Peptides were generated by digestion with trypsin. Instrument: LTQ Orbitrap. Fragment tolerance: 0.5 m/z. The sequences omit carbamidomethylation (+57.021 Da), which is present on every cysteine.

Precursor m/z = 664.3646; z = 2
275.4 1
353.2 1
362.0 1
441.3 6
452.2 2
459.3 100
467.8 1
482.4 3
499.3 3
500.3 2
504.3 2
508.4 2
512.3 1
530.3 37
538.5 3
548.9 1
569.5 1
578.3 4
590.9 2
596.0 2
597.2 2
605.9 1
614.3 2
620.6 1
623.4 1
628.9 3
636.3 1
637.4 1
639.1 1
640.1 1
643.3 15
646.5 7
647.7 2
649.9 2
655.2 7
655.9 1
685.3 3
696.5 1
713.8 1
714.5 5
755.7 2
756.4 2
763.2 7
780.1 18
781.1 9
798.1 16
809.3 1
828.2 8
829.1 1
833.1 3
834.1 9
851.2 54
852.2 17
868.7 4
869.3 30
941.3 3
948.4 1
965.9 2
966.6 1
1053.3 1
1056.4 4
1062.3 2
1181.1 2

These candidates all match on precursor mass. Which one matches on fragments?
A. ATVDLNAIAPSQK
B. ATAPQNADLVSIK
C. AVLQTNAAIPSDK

A.

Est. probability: 99%
Marked peaks: y4-H2O at 441.3, y4 at 459.3, b5-H2O at 482.4, y5 at 530.3, y11 2+ at 578.3, b6-H2O at 596.0, y12 2+ at 628.9, y6 at 643.3, precursor-H2O 2+ at 655.2, b7 at 685.3, y7 at 714.5, b8 at 798.1, y8 at 828.2, y8 M+1 at 829.1, b9 at 869.3, y9 at 941.3, y10 at 1056.4